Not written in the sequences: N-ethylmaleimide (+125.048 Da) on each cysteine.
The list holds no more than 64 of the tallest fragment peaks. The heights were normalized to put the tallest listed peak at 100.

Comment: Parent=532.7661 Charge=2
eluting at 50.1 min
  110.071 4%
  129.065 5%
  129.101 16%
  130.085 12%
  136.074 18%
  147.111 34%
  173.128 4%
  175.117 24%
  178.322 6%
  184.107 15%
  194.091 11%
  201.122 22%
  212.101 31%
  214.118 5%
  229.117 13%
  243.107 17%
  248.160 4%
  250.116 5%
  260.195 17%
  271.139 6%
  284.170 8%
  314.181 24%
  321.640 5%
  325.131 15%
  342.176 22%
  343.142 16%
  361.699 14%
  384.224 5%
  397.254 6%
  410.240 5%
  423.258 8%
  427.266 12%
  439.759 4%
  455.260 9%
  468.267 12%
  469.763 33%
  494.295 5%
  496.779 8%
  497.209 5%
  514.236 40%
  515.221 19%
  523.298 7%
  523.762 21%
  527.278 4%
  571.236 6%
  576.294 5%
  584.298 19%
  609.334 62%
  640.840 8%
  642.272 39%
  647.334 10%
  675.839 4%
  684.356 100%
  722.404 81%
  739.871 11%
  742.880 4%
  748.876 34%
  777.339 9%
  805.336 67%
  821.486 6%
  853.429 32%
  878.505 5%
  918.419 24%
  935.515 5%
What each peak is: 147.111 y1 +K, 260.195 y2 +I, 423.258 y3 +Y, 494.295 y4 +A, 361.699 y6++ +PM, 853.429 y7 +M, 212.101 b2 +QT[Dehydrated], 343.142 b3 +M, 571.236 b5 +PM, 642.272 b6 +A, 805.336 b7 +Y, 918.419 b8 +I, 129.101 y1-H2O, 130.085 y1-NH3, 194.091 b2-H2O, 325.131 b3-H2O, 184.107 a2, 777.339 a7, 523.762 precursor-H2O++, 136.074 immonium Y
Peptide call: QT[Dehydrated]MPMAYIK
Est. probability: 90%
Modified residues: dehydration on T2; Formula: C48H77N11O12S2; Error: -1.7 ppm; Intensity explained: 37%; Cleavages seen: 6 of 8; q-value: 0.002; Order not fixed by the main ion series: Q1-T2, P4-M5

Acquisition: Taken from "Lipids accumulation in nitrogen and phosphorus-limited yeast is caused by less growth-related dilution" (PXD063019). Organisms in this study: Yarrowia lipolytica and Rhodotorula toruloides. Recorded for this sample: strain: IFO0880; material: cells; method: label-free data-dependent acquisition, Orbitrap Fusion Lumos. Protein cleavage by trypsin. Tandem mass spectra were obtained by HCD.